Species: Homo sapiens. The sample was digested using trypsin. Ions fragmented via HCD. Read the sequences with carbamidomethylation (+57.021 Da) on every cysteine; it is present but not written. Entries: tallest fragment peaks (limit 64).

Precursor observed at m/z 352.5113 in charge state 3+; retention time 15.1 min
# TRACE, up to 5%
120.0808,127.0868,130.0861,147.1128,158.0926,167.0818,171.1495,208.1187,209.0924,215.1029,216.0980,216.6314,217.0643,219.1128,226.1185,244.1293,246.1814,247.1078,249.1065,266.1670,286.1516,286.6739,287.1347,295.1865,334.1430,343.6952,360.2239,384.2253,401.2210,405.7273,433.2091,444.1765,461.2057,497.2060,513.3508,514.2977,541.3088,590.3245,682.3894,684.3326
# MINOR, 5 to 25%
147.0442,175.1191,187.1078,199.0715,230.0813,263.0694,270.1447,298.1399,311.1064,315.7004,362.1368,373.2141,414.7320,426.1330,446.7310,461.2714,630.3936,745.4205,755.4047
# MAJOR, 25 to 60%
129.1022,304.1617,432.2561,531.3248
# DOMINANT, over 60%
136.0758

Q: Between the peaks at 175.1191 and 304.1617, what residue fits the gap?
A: The difference is 129.0426, which corresponds to glutamate (E), residue mass 129.0426.

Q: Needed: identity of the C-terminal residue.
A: That is arginine (R).

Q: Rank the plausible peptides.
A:
1. YM(+15.99)DVVKER	confident

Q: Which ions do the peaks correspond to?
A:
  136.0758 Y immonium
  432.2561 y3
  531.3248 y4
  304.1617 y2
  175.1191 y1
  414.7320 y7-CH4SO++
  630.3936 y5
  187.1078 DV-CO internal
  362.1368 b3-CH4SO
  426.1330 b3
  745.4205 y6
  263.0694 M(+15.99)D internal
  373.2141 y6++
  315.7004 y5++
  446.7310 y7++
  311.1064 b2
  266.1670 y4++
  208.1187 y3-NH3++
  461.2057 b4-CH4SO
  247.1078 b2-CH4SO
  514.2977 y4-NH3
  215.1029 DV internal
  216.6314 y3++
  286.1516 y2-H2O
  287.1347 y2-NH3
  158.0926 y1-NH3

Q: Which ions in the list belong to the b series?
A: b2 and b3.

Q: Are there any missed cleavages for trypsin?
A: The peptide has 1, after K6.

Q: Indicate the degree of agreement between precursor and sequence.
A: Computed m/z 352.5112, giving +0.3 ppm error.